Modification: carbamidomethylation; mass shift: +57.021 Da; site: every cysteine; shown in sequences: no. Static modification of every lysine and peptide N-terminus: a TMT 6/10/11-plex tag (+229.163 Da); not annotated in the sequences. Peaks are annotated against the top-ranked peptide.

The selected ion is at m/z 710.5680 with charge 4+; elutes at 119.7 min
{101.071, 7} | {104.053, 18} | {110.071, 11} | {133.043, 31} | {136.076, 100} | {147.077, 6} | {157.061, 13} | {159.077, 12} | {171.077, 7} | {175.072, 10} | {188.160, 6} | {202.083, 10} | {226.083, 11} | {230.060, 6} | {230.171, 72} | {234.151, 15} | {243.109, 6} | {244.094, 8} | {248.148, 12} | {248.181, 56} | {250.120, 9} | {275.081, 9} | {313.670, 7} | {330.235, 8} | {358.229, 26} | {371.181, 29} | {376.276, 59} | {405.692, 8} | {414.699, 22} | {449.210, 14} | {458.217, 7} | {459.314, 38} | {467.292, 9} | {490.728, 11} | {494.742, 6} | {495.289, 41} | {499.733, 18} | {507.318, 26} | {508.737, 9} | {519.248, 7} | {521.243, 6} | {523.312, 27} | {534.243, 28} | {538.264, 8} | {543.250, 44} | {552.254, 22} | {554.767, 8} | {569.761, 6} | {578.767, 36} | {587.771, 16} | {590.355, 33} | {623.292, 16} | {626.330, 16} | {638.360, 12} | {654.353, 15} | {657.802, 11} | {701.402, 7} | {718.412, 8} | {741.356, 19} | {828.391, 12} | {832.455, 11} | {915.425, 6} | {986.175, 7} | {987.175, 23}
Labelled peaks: y1 (376.276), y2 (507.318), y3 (654.353), b1 (358.229), b2 (495.289), b2++ (248.148), b3 (626.330), b3++ (313.670), b4 (741.356), b4++ (371.181), b5 (828.391), b5++ (414.699), b6 (915.425), b6++ (458.217), b7++ (508.737), b8++ (552.254), b9++ (587.771), b10++ (623.292), y3-CH4SO (590.355), y4-CH4SO (718.412), y5-CH4SO (832.455), b5-H2O++ (405.692), b6-H2O++ (449.210), b7-H2O++ (499.733), b8-H2O++ (543.250), b9-H2O++ (578.767), b11-H2O++ (657.802), a1 (330.235), a2 (467.292), int(SS-CO) (147.077), int(SS-H2O) (157.061), int(SA) (159.077), int(SS) (175.072), int(SN) (202.083), int(NQ) (243.109), int(CN) (275.081), Q immonium (101.071), M immonium (104.053), H immonium (110.071), C(cam) immonium (133.043), Y immonium (136.076), intact tag (230.171)
Interpretation: QHMDSSTSAASSSNYCNQM[Oxidation]MK, 0.55; QHMDSSTSAASSSNYCNQMM[Oxidation]K, 0.45
The site of the modification is ambiguous.
From protein: Ribonuclease pancreatic (RNASE1, P61823); Position in protein: 37-57

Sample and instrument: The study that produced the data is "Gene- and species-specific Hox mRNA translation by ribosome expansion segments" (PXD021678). Source species: Mus musculus. Conditions of this sample: strain: C3H/10T1/2; material: cell lysate; extract: 4xS1m aptamer RNA pulldown, RNase A eluate. Protein cleavage by trypsin. The spectra come from LTQ Orbitrap Elite, and fragmentation was by HCD.